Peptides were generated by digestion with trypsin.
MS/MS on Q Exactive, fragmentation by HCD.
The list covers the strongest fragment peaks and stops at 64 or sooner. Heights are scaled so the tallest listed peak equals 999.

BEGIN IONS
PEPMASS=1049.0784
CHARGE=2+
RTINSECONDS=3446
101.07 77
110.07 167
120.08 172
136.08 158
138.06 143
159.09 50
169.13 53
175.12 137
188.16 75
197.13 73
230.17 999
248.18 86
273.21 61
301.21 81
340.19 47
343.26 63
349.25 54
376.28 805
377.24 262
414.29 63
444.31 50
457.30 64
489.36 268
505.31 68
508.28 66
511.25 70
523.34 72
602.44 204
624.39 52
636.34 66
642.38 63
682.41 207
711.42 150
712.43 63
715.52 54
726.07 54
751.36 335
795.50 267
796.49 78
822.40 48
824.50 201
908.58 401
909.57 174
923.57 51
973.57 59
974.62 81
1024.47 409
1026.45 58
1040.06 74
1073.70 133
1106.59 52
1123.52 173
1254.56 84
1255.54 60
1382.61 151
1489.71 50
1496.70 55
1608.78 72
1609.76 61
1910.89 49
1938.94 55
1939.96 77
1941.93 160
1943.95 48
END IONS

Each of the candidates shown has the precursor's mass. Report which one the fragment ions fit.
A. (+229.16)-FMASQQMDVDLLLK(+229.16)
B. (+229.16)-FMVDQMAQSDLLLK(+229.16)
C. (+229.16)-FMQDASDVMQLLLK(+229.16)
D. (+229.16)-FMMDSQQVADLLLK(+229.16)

C, i.e. (+229.16)-FMQDASDVMQLLLK(+229.16). Matches among the b and y ions: 8 for A, 8 for B, 16 for C and 8 for D.

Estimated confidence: near certain
Annotated peaks: {"whole tag": 230.17, "y1": 376.28, "b7": 1024.47, "b4": 751.36, "y2": 489.36, "b1": 377.24, "y3": 602.44, "b8": 1123.52, "imm F": 120.08, "b10": 1382.61, "y7": 1073.70, "b9": 1254.56, "y6": 974.62, "imm Q": 101.07, "precursor-H2O++": 1040.06, "b12": 1608.78, "b2": 508.28, "b3": 636.34, "y4": 715.52, "a1": 349.25, "b5": 822.40}
Likely interfering peptide: (+229.16)-LNPGALLPVLTDPALNDLYVISTFK(+229.16), 3+, precursor 1048.28. Ions: b2 457.30, y2 523.34, y3 624.39, b5 682.41, y4 711.42, y5 824.50, b7 908.58, y6 923.57